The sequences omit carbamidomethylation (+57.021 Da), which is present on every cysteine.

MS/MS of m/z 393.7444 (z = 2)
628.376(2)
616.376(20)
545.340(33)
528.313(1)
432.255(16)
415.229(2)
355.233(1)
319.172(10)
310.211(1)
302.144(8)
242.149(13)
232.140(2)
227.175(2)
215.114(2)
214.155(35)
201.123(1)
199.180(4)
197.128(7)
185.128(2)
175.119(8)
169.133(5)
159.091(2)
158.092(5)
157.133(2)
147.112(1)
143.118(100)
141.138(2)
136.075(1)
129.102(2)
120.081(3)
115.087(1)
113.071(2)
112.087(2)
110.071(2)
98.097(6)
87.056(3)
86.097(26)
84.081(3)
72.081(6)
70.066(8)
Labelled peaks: 86.097 immonium L/I; 112.087 immonium R-NH3; 143.118 a2; 157.133 int(LA-CO); 158.092 y1-NH3; 175.119 y1; 185.128 int(LA); 199.180 int(IL-CO); 201.123 int(LS); 214.155 a3; 215.114 y2-NH3; 227.175 int(IL); 232.140 y2; 242.149 b3; 302.144 y3-NH3; 319.172 y3; 355.233 b4; 415.229 y4-NH3; 432.255 y4; 528.313 y5-NH3; 545.340 y5; 616.376 y6
Best candidate: GLAILSGR
Confidence: 0.99
Modifications: none | Elemental formula: C34H63N11O10 | Monoisotopic mass: 785.4759 Da | Precursor error: -2.1 ppm | Taxon: Phaeodactylum tricornutum | Observed mass: 785.474 Da

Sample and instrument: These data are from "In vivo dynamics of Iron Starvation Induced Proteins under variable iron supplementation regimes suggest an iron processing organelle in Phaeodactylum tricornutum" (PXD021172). The material is from Phaeodactylum tricornutum. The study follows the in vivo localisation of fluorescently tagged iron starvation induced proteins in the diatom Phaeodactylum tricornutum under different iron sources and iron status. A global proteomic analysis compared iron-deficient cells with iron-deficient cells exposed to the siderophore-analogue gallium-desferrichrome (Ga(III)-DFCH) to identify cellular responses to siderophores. The digesting enzyme was trypsin. The experiment used Q Exactive Plus as its mass spectrometer.